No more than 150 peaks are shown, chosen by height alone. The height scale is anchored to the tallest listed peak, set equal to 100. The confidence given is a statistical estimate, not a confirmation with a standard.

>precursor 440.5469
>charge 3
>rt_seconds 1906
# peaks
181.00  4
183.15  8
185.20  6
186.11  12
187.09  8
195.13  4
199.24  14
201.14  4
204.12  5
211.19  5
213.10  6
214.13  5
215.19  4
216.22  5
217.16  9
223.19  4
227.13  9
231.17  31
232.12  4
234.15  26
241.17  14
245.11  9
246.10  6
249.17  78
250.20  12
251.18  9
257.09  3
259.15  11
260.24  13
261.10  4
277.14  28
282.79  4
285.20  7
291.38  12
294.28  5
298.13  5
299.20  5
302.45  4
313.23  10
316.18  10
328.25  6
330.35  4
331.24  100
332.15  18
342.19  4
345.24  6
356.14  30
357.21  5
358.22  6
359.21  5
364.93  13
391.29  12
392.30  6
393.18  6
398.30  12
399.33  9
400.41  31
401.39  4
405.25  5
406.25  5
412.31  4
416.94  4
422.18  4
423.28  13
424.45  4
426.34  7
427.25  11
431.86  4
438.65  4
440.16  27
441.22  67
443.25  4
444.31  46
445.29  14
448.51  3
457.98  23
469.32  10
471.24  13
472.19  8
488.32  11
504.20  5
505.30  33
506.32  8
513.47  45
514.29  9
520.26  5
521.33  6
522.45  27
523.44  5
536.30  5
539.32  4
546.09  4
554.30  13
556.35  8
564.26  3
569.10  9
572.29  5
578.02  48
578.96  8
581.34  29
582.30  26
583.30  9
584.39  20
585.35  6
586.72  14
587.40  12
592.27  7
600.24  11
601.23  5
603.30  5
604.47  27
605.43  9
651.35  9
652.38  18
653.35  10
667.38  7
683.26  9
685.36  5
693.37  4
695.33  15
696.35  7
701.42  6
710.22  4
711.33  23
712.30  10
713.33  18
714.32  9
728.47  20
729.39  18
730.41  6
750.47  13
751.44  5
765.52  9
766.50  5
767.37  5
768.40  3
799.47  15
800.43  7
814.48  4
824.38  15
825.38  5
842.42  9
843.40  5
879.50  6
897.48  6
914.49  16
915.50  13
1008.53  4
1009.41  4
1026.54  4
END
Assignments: 234.15 -> y2 +SK; 331.24 -> y3 +P; 444.31 -> y4 +L; 581.34 -> y5 +H; 291.38 -> y5 2+; 728.47 -> y6 +F; 364.93 -> y6 2+; 799.47 -> y7 +A; 400.41 -> y7 2+; 914.49 -> y8 +D; 457.98 -> y8 2+; 522.45 -> y9 2+ +E; 586.72 -> y10 2+ +E; 277.14 -> b2 +FE; 592.27 -> b5 +EDA; 217.16 -> y2-NH3; 313.23 -> y3-H2O; 426.34 -> y4-H2O; 427.25 -> y4-NH3; 513.47 -> y9-H2O 2+; 259.15 -> b2-H2O; 249.17 -> a2; 445.29 -> y4 M+1; 800.43 -> y7 M+1
Candidate: FEEDAFHLPSK - very strong
Modifications: none; Elemental formula: C61H86N14O19; Calculated mass: 1318.6194 Da; Backbone bonds with an ion: 9 of 10; Observed mass: 1318.619 Da

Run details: Sample details: organism: enrichment culture (Acetobacterium wieringae and Comamonas sp.); material: cells; medium: H2/bicarbonate minimal medium; treatment: isoprene; time: 10 days. Digestion: trypsin. Fragmentation: HCD; instrument: Orbitrap Fusion Lumos. Fragment masses are of low resolution, good to about 0.5 m/z.